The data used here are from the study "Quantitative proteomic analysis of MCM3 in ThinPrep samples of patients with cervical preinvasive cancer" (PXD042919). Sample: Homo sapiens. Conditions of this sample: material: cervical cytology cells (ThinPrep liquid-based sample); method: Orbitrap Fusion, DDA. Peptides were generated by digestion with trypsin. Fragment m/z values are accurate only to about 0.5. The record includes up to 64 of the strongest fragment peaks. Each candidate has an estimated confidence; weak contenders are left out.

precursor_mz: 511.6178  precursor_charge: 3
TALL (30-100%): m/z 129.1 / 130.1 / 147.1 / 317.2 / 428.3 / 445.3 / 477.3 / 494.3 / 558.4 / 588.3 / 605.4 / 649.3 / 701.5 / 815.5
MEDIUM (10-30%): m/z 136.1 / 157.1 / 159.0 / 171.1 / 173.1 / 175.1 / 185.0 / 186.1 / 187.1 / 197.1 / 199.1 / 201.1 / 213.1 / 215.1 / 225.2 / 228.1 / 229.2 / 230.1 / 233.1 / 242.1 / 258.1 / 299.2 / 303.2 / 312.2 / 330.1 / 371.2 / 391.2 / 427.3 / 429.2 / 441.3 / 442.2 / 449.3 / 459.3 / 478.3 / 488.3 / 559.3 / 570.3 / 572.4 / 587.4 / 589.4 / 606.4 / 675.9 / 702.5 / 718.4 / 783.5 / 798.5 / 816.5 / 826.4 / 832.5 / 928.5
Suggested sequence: KGGSFQLNE(me)LQGLK
Conf.: good
Modifications: methylation on E9
Formula: C68H113N19O21
Mass error: -2.8 ppm
Matched intensity: 58%
Backbone bonds with an ion: 9 of 13
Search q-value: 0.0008
Protein: Lactotransferrin (LTF, P02788)
Residues the ladder does not order: K1-S4, G12-L13
Annotated peaks:
- y1, 147.1
- y3, 317.2
- y4, 445.3
- y5, 558.4
- y6, 701.5
- y7, 815.5
- y8, 928.5
- b4, 330.1
- b5, 477.3
- b6, 605.4
- b6++, 303.2
- b7, 718.4
- b8, 832.5
- b9++, 488.3
- y1-H2O, 129.1
- y3-H2O, 299.2
- y4-H2O, 427.3
- y4-NH3, 428.3
- y7-NH3, 798.5
- b3-H2O, 225.2
- b4-H2O, 312.2
- b5-H2O, 459.3
- b6-H2O, 587.4
- b6-NH3, 588.3
- a5, 449.3
- b5 iso1, 478.3
- y5 iso1, 559.3
- b6 iso1, 606.4
- y6 iso1, 702.5
- y7 iso1, 816.5